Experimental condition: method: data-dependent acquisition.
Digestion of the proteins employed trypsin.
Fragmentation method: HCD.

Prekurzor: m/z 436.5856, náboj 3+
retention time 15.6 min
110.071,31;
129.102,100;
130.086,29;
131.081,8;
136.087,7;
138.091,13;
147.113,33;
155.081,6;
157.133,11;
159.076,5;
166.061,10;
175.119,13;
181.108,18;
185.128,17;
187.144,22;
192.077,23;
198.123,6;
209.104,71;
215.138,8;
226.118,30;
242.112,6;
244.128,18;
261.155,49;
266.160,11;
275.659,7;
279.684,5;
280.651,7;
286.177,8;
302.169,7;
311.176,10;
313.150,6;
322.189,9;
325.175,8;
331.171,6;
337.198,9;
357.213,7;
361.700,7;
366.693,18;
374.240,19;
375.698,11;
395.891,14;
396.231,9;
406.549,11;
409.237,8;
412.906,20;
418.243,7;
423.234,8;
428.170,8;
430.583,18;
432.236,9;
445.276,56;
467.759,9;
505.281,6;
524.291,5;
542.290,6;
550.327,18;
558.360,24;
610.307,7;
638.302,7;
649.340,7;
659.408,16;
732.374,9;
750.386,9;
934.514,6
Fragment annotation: 147.11 y(1) +K, 261.16 y(2) +N, 131.08 y(2)^2, 374.24 y(3) +L, 445.28 y(4) +A, 558.36 y(5) +I, 279.68 y(5)^2, 659.41 y(6) +T, 409.24 y(8)^2 +SA, 550.33 y(11)^2 +KPG, 412.91 y(12)^3 +H, 209.10 b(2) +AH, 337.20 b(3) +K, 649.34 b(7), 325.18 b(7)^2, 750.39 b(8) +T, 375.70 b(8)^2, 432.24 b(9)^2 +I, 934.51 b(10) +A, 467.76 b(10)^2, 129.10 y(1)-H2O, 130.09 y(1)-NH3, 244.13 y(2)-NH3, 357.21 y(3)-NH3, 280.65 b(6)-H2O^2, 732.37 b(8)-H2O, 366.69 b(8)-H2O^2, 423.23 b(9)-H2O^2, 181.11 a(2), 430.58 prec-H2O^3, 155.08 int. PG, 157.13 int. IA-CO, 159.08 int. SA, 185.13 int. IA, 187.14 int. TI-CO, 215.14 int. TI, 242.11 int. PGS, 266.16 int. HK, 286.18 int. ATI, 313.15 int. PGSA, 110.07 H immonium
Suggested sequence: AHKPGSATIALNK
Chance of being right: 99%
Modifications: none | Chemical formula: C57H98N18O17 | Monoisotopic mass: 1306.7357 Da | Precursor error: -0.6 ppm | Matched intensity: 77% | Bond coverage: 10 of 12 | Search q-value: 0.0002 | Neutral mass: 1306.735 Da | Residues the ladder does not order: P4-G5, S6-A7